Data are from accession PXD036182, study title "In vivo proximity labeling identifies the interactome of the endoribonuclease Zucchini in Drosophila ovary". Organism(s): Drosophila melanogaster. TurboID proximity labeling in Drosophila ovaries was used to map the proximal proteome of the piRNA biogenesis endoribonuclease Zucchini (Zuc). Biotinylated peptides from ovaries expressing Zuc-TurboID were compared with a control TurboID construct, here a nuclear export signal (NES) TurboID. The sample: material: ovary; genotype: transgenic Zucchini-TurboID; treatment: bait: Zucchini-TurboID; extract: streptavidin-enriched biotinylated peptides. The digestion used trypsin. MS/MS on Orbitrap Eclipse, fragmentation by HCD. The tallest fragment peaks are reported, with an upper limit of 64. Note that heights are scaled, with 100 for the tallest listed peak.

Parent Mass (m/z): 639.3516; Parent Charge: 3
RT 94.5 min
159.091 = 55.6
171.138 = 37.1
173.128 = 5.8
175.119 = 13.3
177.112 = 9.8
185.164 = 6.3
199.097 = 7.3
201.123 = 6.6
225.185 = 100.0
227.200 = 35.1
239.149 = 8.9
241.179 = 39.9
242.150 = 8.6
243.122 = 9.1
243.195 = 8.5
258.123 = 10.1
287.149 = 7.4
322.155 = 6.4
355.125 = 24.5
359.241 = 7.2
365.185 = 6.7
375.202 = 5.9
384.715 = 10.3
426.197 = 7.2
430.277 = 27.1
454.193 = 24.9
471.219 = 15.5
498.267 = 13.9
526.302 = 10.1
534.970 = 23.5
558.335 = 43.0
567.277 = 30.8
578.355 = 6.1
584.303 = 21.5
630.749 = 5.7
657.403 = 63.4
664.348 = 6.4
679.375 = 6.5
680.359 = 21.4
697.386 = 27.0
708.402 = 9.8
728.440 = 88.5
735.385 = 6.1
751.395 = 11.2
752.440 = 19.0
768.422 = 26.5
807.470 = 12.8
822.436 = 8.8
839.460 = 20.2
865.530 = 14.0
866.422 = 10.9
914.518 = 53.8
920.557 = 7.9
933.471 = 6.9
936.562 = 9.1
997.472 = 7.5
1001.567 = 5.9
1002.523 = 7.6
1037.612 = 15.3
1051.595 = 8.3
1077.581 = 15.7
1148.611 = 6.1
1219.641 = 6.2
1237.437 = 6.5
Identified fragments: 159.091 -> imm(W); 175.119 -> y1; 258.123 -> internal-WA; 355.125 -> b3-17; 359.241 -> y3; 430.277 -> y4; 454.193 -> b4-17; 471.219 -> b4; 558.335 -> y5; 567.277 -> b5-17; 584.303 -> b5; 657.403 -> y6; 679.375 -> b6-18; 680.359 -> b6-17; 697.386 -> b6; 728.440 -> y7; 751.395 -> b7-17; 768.422 -> b7; 822.436 -> b8-17; 839.460 -> b8; 914.518 -> y8; 1002.523 -> b9; 1077.581 -> y9; 1148.611 -> y10
Best match: QAD(cam)VILAAYWAVQAALR (prob. 30%); (cam)-QADVILAAYWAVQAALR (prob. 5%); none of these (prob. 65%)
Localization is not certain.
Measured neutral mass: 1915.033 Da